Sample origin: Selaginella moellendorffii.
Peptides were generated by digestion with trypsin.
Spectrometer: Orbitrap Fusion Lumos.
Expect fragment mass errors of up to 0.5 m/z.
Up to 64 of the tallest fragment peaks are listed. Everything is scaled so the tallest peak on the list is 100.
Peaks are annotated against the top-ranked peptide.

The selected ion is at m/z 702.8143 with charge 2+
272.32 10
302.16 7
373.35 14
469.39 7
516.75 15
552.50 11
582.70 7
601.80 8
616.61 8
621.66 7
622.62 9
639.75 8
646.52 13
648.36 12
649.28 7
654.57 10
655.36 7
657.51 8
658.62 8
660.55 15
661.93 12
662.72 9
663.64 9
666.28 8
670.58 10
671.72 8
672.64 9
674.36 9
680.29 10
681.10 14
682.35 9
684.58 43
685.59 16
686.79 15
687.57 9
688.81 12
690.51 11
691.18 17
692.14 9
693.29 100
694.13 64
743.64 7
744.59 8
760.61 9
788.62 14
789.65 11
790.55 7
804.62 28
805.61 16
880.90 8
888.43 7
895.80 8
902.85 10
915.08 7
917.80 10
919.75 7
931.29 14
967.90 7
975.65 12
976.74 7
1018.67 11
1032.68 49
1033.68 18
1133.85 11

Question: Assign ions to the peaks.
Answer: y2 = 272.32, b3 = 302.16, b4 = 373.35, y10++ = 552.50, y12++ = 646.52, b8 = 743.64, y7-H2O = 788.62, b10 = 1018.67, y9 = 1032.68, y9 isotope = 1033.68

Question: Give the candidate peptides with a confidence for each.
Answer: [+42.0106]-AGMAPEGSQFDPR
ID confidence: very likely